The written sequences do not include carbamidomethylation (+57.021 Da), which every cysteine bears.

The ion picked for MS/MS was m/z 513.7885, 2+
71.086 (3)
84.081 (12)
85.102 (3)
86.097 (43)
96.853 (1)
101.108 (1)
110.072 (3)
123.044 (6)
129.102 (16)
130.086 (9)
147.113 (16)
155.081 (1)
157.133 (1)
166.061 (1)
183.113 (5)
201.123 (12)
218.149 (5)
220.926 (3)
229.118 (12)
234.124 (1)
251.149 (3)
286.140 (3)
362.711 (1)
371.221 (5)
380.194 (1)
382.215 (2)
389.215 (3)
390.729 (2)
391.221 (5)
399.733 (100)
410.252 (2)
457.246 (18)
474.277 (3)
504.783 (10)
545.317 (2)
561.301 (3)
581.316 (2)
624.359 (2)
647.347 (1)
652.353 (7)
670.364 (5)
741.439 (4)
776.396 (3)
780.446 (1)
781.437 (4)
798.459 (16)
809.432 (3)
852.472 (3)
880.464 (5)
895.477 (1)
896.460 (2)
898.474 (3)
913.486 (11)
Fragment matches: 147.113 y1 +K; 218.149 y2 +A; 389.215 y4 +GN; 545.317 y5 +R; 741.439 y7 +PV; 371.221 y7^2; 798.459 y8 +G; 399.733 y8^2; 913.486 y9 +D; 457.246 y9^2; 229.118 b2 +LD; 286.140 b3 +G; 809.432 b8; 880.464 b9 +A; 129.102 y1-18; 130.086 y1-17; 362.711 y7-17^2; 781.437 y8-17; 391.221 y8-17^2; 895.477 y9-18; 896.460 y9-17; 201.123 a2; 852.472 a9; 504.783 p-18^2; 155.081 int GP; 410.252 int GPVR; 84.081 K-17 immonium; 86.097 L/I immonium; 101.108 K immonium
Match: LDGPVRGNAK
Conf.: 99%
Chemical formula: C43H75N15O14; Theoretical neutral mass: 1025.5618 Da; Error: +0.6 ppm; Matched intensity: 83%; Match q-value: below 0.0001; Protein: Pyruvate dehydrogenase E1 component (aceE, Q59637); Taxon: Pseudomonas aeruginosa; Neutral mass: 1025.562 Da

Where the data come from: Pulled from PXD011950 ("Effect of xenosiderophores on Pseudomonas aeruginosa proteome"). Species sampled: Pseudomonas aeruginosa PAO1. Sample details: strain: PAO1; material: cell lysate; medium: iron-starvation medium. Digestion protease: trypsin. Instrument of acquisition: Q Exactive.